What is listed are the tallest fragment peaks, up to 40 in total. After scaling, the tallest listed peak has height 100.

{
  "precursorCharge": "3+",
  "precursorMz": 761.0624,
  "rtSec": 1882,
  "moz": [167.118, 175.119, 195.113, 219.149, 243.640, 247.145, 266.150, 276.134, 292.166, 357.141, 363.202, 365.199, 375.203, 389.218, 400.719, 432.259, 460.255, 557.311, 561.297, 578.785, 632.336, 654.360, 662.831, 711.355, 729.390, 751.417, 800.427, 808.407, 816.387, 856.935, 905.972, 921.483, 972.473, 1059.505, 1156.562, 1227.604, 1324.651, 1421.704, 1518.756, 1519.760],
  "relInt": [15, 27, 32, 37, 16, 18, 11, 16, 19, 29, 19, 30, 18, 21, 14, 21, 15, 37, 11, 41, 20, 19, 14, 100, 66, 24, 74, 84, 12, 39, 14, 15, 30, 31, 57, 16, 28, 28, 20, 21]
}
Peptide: VFQPPPPPPPAPSGDAPAEKER
Est. probability: 99%
PTMs: none; Molecular formula: C104H157N27O31; Theoretical neutral mass: 2280.1539 Da; Backbone bonds with an ion: 17 of 21; Species: Homo sapiens; Order taken from the database: V1-F2, G14-D15, K20-E21
Identified fragments: y1 = 175.12 | y3 = 432.26 | y4 = 561.30 | y5 = 632.34 | y6 = 729.39 | y6^2 = 365.20 | y7 = 800.43 | y7^2 = 400.72 | y9 = 972.47 | y10 = 1059.51 | y11 = 1156.56 | y11^2 = 578.79 | y12 = 1227.60 | y13 = 1324.65 | y13^2 = 662.83 | y14 = 1421.70 | y14^2 = 711.36 | y15 = 1518.76 | y16^2 = 808.41 | y17^2 = 856.94 | b2 = 247.15 | b3 = 375.20 | a2 = 219.15 | int(PP-28) = 167.12 | int(PP) = 195.11 | int(PPA) = 266.15 | int(FQ) = 276.13 | int(PPP) = 292.17 | int(PSGD) = 357.14 | int(PPPA) = 363.20 | int(PPPP) = 389.22 | int(PPPPA) = 460.26 | int(PPPPPA) = 557.31 | y15 M+1 = 1519.76

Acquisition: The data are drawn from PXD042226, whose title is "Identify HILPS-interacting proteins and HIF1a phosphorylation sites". Source organism: Homo sapiens. Sample details: material: in vitro kinase reaction (recombinant GST-HIF1a); treatment: kinase: PLK1 T210D (active). Protease for the digest: trypsin. Fragmentation by HCD; spectra measured on Q Exactive.